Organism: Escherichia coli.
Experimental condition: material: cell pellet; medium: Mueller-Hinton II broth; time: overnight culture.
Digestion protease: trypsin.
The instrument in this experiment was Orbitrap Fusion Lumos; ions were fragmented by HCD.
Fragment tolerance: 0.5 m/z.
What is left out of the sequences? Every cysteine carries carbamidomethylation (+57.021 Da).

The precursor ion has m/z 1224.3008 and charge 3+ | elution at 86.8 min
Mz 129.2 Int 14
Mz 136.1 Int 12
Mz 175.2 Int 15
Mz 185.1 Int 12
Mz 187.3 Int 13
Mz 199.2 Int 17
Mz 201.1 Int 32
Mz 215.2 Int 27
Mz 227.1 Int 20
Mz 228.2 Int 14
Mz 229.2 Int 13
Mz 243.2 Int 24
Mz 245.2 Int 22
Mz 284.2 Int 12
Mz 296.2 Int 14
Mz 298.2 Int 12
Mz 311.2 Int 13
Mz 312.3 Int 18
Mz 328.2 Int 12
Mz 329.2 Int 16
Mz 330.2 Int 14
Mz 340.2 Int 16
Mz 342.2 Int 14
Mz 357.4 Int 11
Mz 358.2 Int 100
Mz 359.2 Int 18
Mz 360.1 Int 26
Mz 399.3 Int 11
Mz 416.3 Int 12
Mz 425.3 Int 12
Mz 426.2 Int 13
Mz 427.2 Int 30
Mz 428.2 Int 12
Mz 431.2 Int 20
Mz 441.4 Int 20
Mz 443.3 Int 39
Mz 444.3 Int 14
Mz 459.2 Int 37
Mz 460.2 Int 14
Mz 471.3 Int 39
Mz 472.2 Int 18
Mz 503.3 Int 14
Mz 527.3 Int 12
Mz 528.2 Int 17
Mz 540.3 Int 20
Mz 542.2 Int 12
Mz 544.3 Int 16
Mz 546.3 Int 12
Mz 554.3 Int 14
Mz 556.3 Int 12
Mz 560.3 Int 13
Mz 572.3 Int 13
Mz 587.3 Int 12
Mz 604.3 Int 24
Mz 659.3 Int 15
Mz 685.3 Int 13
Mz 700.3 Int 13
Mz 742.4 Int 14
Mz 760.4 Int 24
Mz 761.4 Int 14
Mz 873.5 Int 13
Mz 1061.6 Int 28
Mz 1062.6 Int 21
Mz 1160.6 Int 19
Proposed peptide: LEDIITPM[Oxidation]DVSIIGCVVN[Deamidated]GPGEALVSTLGVTGGNKK, 60% or something unlisted, 40%
Precursor neutral mass: 3669.881 Da
Fragment matches: 503.3 is y5 | 604.3 is y6 | 760.4 is y8 | 873.5 is y9 | 1061.6 is y11 | 1160.6 is y12 | 358.2 is b3 | 471.3 is b4 | 587.3 is y6-NH3 | 742.4 is y8-H2O | 443.3 is a4 | 685.3 is b6 or y7-H2O | 359.2 is b3+i | 761.4 is y8+i | 1062.6 is y11+i